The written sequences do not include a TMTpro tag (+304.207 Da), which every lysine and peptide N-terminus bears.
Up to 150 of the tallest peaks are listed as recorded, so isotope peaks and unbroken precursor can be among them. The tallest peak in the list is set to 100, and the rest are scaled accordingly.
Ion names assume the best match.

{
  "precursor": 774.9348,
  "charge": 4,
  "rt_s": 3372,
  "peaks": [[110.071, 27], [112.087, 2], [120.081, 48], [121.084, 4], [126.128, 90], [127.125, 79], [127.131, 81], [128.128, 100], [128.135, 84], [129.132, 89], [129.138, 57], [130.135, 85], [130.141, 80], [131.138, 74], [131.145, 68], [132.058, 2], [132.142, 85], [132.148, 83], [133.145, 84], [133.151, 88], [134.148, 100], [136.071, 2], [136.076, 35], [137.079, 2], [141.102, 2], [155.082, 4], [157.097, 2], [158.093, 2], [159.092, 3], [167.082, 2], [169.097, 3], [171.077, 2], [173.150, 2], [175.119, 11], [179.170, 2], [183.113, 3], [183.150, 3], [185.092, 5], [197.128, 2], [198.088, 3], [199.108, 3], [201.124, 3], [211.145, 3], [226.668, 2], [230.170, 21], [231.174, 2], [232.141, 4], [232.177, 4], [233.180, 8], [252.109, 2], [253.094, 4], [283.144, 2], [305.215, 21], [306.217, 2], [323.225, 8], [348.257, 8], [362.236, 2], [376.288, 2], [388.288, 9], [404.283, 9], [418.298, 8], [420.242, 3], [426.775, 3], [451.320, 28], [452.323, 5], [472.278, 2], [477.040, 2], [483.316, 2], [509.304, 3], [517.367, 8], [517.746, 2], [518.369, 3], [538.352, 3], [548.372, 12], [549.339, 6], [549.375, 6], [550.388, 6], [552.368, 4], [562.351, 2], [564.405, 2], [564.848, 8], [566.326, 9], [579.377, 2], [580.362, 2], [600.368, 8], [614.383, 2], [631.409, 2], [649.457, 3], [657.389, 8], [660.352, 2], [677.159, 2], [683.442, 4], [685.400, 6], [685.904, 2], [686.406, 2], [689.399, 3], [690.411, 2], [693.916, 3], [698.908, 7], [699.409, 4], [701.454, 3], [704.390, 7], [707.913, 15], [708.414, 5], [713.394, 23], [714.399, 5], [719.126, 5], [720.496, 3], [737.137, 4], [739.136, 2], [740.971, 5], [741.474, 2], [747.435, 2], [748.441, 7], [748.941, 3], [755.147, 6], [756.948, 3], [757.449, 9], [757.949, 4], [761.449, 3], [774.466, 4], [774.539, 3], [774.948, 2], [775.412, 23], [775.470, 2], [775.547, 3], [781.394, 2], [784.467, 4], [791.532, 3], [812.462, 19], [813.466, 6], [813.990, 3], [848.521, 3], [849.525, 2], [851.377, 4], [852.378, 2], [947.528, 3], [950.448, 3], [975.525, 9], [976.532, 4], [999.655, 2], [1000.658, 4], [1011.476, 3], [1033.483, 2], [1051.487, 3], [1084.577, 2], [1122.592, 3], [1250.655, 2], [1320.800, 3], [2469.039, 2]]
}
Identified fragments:
  451.32 y1
  550.39 y2
  649.46 y3
  720.50 y4
  791.53 y5
  740.97 y9 2+
  362.24 b1
  509.30 b2
  566.33 b3
  713.39 b4
  812.46 b5
  975.53 b6
  1122.59 b7
  1250.66 b8
  685.40 a4
  784.47 a5
  947.53 a6
  690.41 internal AADK
  110.07 immonium H
  120.08 immonium F
  136.08 immonium Y
  305.22 cleaved tag
  126.13 reporter
  127.13 reporter
  127.13 reporter
  128.13 reporter
  128.14 reporter
  129.13 reporter
  129.14 reporter
  130.14 reporter
  130.14 reporter
  131.14 reporter
  131.15 reporter
  132.14 reporter
  132.15 reporter
  133.15 reporter
  133.15 reporter
  134.15 reporter
  121.08 immonium F iso1
  137.08 immonium Y iso1
  306.22 cleaved tag iso1
  452.32 y1 iso1
  686.41 a4 iso1
  714.40 b4 iso1
  741.47 y9 2+ iso1
  813.47 b5 iso1
  976.53 b6 iso1
Leading candidate: GFGFVYFQNHDAADKAAVVK, 0.99
Formula: C126[13C]21H221N29[15N]6O37
Bond coverage: 14 of 19
Source protein: Heterogeneous nuclear ribonucleoprotein A0 (HNRNPA0, Q13151)
Precursor neutral mass: 3095.710 Da
Order not fixed by the main ion series: N9-D11, A12-K15

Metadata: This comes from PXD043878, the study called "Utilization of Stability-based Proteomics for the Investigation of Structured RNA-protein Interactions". Sample source (organism): Homo sapiens. Sample conditions: strain: LNCaP; material: nuclear lysate. Proteins were subjected to digestion with trypsin. The mass spectrometer used was Orbitrap Exploris 480, with HCD as the fragmentation method.